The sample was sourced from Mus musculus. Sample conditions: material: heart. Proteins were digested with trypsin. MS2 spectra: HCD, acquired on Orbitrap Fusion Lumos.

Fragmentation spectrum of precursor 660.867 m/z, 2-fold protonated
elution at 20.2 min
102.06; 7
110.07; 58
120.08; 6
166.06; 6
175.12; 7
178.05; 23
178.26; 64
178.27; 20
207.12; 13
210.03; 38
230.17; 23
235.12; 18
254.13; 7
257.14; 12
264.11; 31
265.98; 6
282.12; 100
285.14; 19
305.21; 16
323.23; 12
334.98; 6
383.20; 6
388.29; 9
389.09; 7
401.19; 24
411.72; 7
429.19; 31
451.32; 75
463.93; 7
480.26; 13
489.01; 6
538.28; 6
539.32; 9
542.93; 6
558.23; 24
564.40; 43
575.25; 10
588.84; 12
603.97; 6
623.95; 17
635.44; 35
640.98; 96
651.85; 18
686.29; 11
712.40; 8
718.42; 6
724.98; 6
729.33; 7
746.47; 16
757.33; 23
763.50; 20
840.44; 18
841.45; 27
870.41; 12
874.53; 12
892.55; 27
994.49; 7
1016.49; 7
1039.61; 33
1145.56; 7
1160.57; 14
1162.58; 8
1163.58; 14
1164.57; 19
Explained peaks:
- 282.12: b3
- 451.32: y1
- 110.07: Imm-H
- 564.40: y2
- 635.44: y3
- 1039.61: y6
- 264.11: b3-H2O
- 429.19: b4
- 892.55: y5
- 558.23: b5
- 401.19: a4
- 757.33: b7
- 763.50: y4
- 285.14: int. HF
- 746.47: y4-NH3
- 305.21: cleaved tag
- 874.53: y5-H2O
- 870.41: b8
- 588.84: y7++
- 257.14: int. HF-CO
- 686.29: b6
- 102.06: Imm-E
- 729.33: a7
- 254.13: a3
- 120.08: Imm-F
Sequence: SGHFEQAIK[TMTpro]
ID confidence: very strong, 99%
Elemental formula: C53[13C]7H94N14[15N]2O17; Theoretical neutral mass: 1319.7158 Da; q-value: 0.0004; Protein match: Spectrin beta chain, non-erythrocytic 1 (Sptbn1, Q62261); Position in protein: 691-699; Organism: Mus musculus; Observed mass: 1319.719 Da; Order taken from the database: S1-G2